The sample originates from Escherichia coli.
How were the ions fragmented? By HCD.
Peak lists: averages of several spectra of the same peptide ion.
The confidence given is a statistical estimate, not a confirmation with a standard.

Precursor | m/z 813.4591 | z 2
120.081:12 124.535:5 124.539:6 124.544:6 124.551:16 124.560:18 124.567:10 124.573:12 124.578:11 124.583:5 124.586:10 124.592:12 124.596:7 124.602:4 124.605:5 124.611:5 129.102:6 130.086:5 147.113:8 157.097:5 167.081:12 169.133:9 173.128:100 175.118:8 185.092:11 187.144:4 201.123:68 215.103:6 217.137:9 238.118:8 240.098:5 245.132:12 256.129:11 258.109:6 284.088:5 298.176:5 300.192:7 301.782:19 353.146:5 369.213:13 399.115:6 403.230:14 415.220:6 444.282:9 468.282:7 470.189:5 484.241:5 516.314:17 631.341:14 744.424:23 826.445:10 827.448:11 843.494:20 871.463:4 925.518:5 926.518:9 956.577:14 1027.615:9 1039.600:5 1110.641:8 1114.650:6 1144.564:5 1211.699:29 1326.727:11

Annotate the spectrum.
129.102 [y(1)-H2O]; 130.086 [y(1)-NH3]; 147.113 [y(1)]; 157.097 [int(PS-CO)]; 167.081 [int(PS-H2O)]; 173.128 [a(2)]; 185.092 [int(PS)]; 201.123 [b(2)]; 215.103 [int(VD)]; 238.118 [int(PSA-H2O)]; 256.129 [int(PSA)]; 300.192 [b(3)]; 369.213 [int(PSAL)]; 403.230 [y(4)]; 415.220 [b(4)]; 468.282 [int(PSALV)]; 516.314 [y(5)]; 631.341 [y(6)]; 744.424 [y(7)]; 843.494 [y(8)]; 956.577 [y(9)]; 1027.615 [y(10)]; 1114.650 [y(11)]; 1211.699 [y(12)]; 1326.727 [y(13)]

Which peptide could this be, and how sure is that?
SIVDPSALVIDLGAQK, 99%

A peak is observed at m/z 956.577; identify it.
At m/z 956.577: y(9), corresponding to the last 9 residues (LVIDLGAQK), charge 1+.

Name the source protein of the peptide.
Uncharacterized protein YqeC (yqeC, Q46809), residues 3 to 18.